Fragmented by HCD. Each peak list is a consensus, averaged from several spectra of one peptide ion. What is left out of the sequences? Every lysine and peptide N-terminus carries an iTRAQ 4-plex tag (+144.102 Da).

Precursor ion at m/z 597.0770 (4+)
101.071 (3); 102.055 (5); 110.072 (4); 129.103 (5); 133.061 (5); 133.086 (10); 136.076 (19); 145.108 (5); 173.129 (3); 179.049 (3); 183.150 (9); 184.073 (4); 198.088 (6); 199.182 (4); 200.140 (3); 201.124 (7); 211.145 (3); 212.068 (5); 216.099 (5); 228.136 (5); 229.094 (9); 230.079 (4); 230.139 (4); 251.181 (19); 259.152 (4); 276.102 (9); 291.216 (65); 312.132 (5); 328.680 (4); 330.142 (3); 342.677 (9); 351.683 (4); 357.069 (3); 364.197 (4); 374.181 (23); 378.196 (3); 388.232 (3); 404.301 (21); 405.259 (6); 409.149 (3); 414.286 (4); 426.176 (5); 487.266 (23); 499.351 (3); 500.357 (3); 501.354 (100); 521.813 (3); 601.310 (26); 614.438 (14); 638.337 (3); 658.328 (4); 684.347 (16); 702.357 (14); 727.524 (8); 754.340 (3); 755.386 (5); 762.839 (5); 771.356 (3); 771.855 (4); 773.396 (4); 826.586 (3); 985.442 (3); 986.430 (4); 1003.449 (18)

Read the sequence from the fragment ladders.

The precursor sits at m/z 597.0770 with charge 4+, so the neutral mass is 2384.279 Da.

From the C-terminus, the y series, with water plus one proton (19.018) as its origin:
y1 291.216: +272.198 = K(+144.10)
y2 404.301: +113.085 = L/I
y3 501.354: +97.053 = P
y4 614.438: +113.084 = L/I
y5 727.524: +113.086 = L/I
y6 826.586: +99.062 = V
Gap from the last y ion to MH+: 1558.70 = a stretch of undetermined residues

b ladder, starting at 1.007 for a proton, read from the N-terminus:
b1 259.152: +258.145 = N with the terminal +144.10
b2 374.181: +115.029 = D
b3 487.266: +113.085 = L/I
b4 601.310: +114.044 = N
b5 702.357: +101.047 = T
b6 773.396: +71.039 = A
b8 1003.449: +230.053 = maybe D + D

Across the two ladders, b 1003.449 to the complement of y 826.586: 556.26 = a stretch of undetermined residues

Partial sequence: NDLNTA[230.053 Da][556.26 Da]VLLPLK. L stands for leucine or isoleucine, which have the same mass.

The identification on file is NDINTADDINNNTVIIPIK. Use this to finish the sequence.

DD accounts for the 230.053 gap (calc. 230.054).
INNNT accounts for the 556.26 gap (calc. 556.261).
Whole peptide: calculated 2384.279 Da, measured 2384.279.

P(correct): 0.99
Fragment assignments: 145.11 intact tag; 173.13 internal TV-CO; 183.15 internal IP-CO; 198.09 internal NT-H2O; 200.14 internal IN-CO; 201.12 internal TV; 211.15 internal IP; 216.10 internal NT; 228.14 internal IN; 229.09 internal NN; 251.18 y3^2; 259.15 b1; 291.22 y1; 312.13 internal NNT-H2O; 330.14 internal NNT; 374.18 b2; 404.30 y2; 487.27 b3; 501.35 y3; 601.31 b4; 614.44 y4; 684.35 b5-H2O; 702.36 b5; 727.52 y5; 755.39 b6-H2O; 773.40 b6; 826.59 y6; 985.44 b8-H2O; 986.43 b8-NH3; 1003.45 b8